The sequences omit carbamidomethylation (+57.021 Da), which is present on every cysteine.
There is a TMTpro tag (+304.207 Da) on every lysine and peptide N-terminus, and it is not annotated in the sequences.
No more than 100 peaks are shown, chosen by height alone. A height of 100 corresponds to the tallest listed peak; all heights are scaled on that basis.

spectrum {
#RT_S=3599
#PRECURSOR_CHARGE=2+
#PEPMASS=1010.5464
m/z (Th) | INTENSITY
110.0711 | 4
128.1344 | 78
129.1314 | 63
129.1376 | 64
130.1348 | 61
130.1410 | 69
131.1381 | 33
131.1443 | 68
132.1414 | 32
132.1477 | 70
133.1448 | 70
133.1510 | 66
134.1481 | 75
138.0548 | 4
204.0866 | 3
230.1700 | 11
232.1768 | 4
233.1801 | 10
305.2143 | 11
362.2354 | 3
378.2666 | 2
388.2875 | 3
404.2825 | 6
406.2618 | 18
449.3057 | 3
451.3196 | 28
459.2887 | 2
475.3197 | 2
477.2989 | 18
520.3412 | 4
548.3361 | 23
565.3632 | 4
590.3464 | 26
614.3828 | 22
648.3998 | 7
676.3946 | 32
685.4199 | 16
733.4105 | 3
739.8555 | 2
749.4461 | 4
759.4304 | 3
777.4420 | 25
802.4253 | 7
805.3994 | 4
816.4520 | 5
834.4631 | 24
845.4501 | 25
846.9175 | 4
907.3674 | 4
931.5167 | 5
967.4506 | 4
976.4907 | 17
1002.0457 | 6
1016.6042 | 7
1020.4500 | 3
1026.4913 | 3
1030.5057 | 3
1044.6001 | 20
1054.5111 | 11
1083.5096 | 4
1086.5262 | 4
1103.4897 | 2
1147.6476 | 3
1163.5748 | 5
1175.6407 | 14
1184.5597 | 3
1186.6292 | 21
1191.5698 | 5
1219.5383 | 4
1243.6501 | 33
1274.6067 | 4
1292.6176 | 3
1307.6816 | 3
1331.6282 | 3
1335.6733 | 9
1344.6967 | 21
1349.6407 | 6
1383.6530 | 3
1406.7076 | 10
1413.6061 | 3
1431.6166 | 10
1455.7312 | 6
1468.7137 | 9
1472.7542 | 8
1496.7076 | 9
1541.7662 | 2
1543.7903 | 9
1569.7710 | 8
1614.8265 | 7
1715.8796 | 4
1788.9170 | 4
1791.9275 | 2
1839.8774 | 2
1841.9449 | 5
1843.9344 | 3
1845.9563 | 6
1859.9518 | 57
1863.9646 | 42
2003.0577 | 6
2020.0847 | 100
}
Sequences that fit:
* TAAQTGPLMCAYK	very strong, 99%
Mods: only the fixed ones
Precursor mass error: +0.2 ppm
Share of listed intensity explained: 80%
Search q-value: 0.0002
Protein: Membrane-associated phosphatidylinositol transfer protein 1 (Pitpnm1, Q5U2N3)
Protein's organism: Rattus norvegicus
Measured neutral mass: 2019.078 Da
Residues the ladder does not order: none
Peaks accounted for: y1 = 451.32, y2 = 614.38, y3 = 685.42, y4 = 845.45, y5 = 976.49, y7 = 1186.63, y8 = 1243.65, y9 = 1344.70, y10 = 1472.75, y11 = 1543.79, y12 = 1614.83, b1 = 406.26, b2 = 477.30, b3 = 548.34, b4 = 676.39, b5 = 777.44, b6 = 834.46, b7 = 931.52, b8 = 1044.60, b9 = 1175.64, b10 = 1335.67, b11 = 1406.71, b12 = 1569.77, y10-NH3 = 1455.73, b2-H2O = 459.29, b5-H2O = 759.43, b6-H2O = 816.45, a1 = 378.27, a2 = 449.31, a3 = 520.34, a4 = 648.40, a5 = 749.45, a8 = 1016.60, a9 = 1147.65, a10 = 1307.68, a12 = 1541.77, precursor = 2020.08, tag ion = 305.21, reporter = 128.13, reporter = 129.13, reporter = 129.14, reporter = 130.13, reporter = 130.14, reporter = 131.14, reporter = 131.14, reporter = 132.14, reporter = 132.15, reporter = 133.14, reporter = 133.15, reporter = 134.15

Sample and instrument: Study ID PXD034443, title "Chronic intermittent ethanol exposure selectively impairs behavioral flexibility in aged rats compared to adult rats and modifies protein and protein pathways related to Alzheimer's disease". This one is from Rattus norvegicus. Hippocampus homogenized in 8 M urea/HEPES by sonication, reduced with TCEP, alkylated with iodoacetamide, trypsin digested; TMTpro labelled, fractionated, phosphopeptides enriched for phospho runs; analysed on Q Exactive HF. Sample details: material: hippocampus; time: aged (70 weeks old at start); tmt mix: ethanol gavage and water gavage rats; fraction: 11. Digestion of the proteins employed trypsin. The instrument in this experiment was Q Exactive HF.